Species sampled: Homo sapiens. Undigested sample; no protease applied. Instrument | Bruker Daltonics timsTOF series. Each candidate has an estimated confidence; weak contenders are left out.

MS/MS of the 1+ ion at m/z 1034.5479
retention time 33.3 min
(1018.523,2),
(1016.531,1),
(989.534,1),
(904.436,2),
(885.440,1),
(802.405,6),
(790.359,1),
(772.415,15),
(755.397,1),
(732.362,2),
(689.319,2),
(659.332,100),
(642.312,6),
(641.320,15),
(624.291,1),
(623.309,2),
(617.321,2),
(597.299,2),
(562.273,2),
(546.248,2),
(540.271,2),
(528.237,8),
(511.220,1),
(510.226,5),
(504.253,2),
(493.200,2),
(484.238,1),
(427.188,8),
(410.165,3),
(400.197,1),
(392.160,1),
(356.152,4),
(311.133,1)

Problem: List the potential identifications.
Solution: VYIPGSNATL (confidence 99%)

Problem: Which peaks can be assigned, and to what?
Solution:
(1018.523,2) ?,
(1016.531,1) precursor-H2O,
(989.534,1) ?,
(904.436,2) ?,
(885.440,1) b9-H2O,
(802.405,6) b8,
(790.359,1) ?,
(772.415,15) y8,
(755.397,1) ?,
(732.362,2) ?,
(689.319,2) ?,
(659.332,100) y7,
(642.312,6) ?,
(641.320,15) y7-H2O,
(624.291,1) ?,
(623.309,2) ?,
(617.321,2) b6,
(597.299,2) ?,
(562.273,2) ?,
(546.248,2) ?,
(540.271,2) ?,
(528.237,8) int(PGSNAT),
(511.220,1) ?,
(510.226,5) ?,
(504.253,2) ?,
(493.200,2) ?,
(484.238,1) ?,
(427.188,8) int(PGSNA),
(410.165,3) ?,
(400.197,1) ?,
(392.160,1) ?,
(356.152,4) int(PGSN),
(311.133,1) ?

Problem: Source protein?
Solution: Protocadherin gamma-A1 (PCDHGA1, Q9Y5H4), residues 894 to 903 (not unique: other genes encoding it, 21).

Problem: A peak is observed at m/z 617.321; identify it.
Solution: m/z 617.321 is identified as b6, representing the first 6 residues (VYIPGS), charge 1+.

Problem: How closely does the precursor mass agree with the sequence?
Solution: Calculation gives m/z 1034.5517, hence an error of -3.7 ppm.